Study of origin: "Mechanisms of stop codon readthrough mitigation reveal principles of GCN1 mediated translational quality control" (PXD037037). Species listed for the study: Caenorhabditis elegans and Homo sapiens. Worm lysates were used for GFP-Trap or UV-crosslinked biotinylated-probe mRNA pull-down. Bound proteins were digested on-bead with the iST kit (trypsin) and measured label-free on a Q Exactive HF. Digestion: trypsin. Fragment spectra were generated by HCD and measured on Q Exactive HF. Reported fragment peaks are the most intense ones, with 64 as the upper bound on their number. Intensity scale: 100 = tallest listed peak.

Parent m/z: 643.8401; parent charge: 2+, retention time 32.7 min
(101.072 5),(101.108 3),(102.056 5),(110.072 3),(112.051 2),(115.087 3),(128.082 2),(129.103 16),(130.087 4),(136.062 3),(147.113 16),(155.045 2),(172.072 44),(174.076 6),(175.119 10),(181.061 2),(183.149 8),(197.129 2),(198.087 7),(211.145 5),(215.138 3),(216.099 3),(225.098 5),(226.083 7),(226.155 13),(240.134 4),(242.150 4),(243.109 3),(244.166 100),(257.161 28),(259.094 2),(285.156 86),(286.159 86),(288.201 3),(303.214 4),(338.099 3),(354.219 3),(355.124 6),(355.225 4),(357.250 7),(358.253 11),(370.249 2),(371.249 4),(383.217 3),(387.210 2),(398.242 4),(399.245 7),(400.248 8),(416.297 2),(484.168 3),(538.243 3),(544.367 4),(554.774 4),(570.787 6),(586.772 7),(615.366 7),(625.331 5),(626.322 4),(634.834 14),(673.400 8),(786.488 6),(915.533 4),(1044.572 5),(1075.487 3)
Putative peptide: QNEELEQIRK
Estimated confidence: 0.99
PTMs: none; Elemental formula: C53H91N17O20; Theoretical neutral mass: 1285.6626 Da; Error: +2.3 ppm; Matched intensity: 19%; Backbone bonds with an ion: 7 of 9; Protein match: Troponin T (mup-2, Q27371); Position in protein: 346-355; Neutral mass: 1285.666 Da; Order not shown by the fragments: Q1-N2, E6-Q7
Fragment matches: {"147.113": "y(1)", "129.103": "y(1)-H2O", "634.834": "precursor-H2O(2+)", "673.400": "y(5)", "226.083": "b(2)-NH3", "786.488": "y(6)", "355.124": "b(3)-NH3", "570.787": "b(9)(2+)", "102.056": "immonium E", "101.072": "a(1)", "1044.572": "y(8)", "225.098": "b(2)-H2O", "915.533": "y(7)", "303.214": "y(2)", "130.087": "y(1)-NH3", "484.168": "b(4)-NH3", "101.108": "immonium K", "243.109": "b(2)", "416.297": "y(3)"}